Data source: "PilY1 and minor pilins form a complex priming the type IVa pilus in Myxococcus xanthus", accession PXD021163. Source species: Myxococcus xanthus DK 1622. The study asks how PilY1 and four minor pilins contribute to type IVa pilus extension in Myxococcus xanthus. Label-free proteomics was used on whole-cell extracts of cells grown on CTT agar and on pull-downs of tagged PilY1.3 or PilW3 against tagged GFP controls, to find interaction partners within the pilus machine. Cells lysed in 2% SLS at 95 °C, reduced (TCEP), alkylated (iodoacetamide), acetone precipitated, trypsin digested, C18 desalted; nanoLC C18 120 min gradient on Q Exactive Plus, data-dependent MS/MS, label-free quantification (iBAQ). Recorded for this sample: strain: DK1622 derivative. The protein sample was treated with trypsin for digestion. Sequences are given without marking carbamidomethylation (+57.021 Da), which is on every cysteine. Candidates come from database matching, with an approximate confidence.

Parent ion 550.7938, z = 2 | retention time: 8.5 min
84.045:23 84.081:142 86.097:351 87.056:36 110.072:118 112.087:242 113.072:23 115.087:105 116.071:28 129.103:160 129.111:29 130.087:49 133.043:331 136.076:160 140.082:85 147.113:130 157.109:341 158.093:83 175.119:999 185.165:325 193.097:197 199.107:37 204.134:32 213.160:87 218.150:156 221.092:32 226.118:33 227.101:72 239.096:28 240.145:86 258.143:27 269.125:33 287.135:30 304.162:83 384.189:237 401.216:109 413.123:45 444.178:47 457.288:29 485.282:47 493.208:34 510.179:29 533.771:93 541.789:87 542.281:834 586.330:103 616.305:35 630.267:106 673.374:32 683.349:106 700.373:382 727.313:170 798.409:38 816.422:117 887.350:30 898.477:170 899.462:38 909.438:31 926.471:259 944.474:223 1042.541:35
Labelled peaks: 175.119: y(1), 304.162: y(2), 401.216: y(3), 616.305: y(5), 816.422: y(7), 944.474: y(8), 485.282: b(4), 586.330: b(5), 700.373: b(6), 926.471: b(8), 157.109: y(1)-H2O, 158.093: y(1)-NH3, 287.135: y(2)-NH3, 384.189: y(3)-NH3, 798.409: y(7)-H2O, 683.349: b(6)-NH3, 909.438: b(8)-NH3, 129.111: a(1), 457.288: a(4), 898.477: a(8), 541.789: precursor-H2O++, 542.281: precursor-NH3++, 199.107: internal-PE-CO, 227.101: internal-PE, 84.045: immonium E-H2O, 86.097: immonium L/I, 87.056: immonium N, 112.087: immonium R-NH3
Candidate: RQSITNPER, probability 99%
Chemical formula: C44H77N17O16; Precursor error: -0.3 ppm; Explained intensity: 63%; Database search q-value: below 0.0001; From protein: Chaperone protein DnaK (dnaK, A0AAE6KSK2); Position in protein: 56-64; Observed mass: 1099.573 Da; Order taken from the database: S3-I4